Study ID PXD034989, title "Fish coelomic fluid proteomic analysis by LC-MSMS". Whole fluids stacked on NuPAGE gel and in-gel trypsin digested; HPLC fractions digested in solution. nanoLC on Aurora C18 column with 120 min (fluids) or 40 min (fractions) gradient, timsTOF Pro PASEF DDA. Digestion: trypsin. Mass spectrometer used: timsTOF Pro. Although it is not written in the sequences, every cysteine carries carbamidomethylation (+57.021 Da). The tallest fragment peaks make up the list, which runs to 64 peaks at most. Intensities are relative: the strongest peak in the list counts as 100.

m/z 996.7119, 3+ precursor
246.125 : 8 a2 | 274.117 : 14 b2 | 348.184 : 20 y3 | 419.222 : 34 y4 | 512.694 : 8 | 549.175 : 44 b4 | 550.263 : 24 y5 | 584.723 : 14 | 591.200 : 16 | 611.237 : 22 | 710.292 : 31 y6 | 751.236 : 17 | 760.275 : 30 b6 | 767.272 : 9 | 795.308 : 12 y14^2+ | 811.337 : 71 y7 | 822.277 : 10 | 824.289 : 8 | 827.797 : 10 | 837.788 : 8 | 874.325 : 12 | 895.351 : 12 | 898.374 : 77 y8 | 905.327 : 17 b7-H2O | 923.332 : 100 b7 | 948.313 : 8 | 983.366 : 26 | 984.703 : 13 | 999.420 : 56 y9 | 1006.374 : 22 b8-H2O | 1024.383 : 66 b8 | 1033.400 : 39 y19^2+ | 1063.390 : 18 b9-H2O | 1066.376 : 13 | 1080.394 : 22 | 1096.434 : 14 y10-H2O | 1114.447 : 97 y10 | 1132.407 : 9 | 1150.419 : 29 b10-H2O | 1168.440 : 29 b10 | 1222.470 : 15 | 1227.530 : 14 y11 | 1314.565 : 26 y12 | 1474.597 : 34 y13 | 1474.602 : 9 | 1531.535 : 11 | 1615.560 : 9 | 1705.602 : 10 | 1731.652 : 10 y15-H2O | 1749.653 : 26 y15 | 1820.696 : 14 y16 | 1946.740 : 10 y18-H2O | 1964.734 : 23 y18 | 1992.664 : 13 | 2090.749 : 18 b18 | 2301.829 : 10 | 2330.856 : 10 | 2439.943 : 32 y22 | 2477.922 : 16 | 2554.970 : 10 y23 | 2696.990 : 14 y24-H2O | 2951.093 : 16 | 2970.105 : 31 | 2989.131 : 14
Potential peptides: {"CICDPNYTGSACDCSLDTSTCMASNK": "near certain"}
Precursor error: -1.0 ppm | Explained intensity: 73% | Bonds covered: 20 of 25 | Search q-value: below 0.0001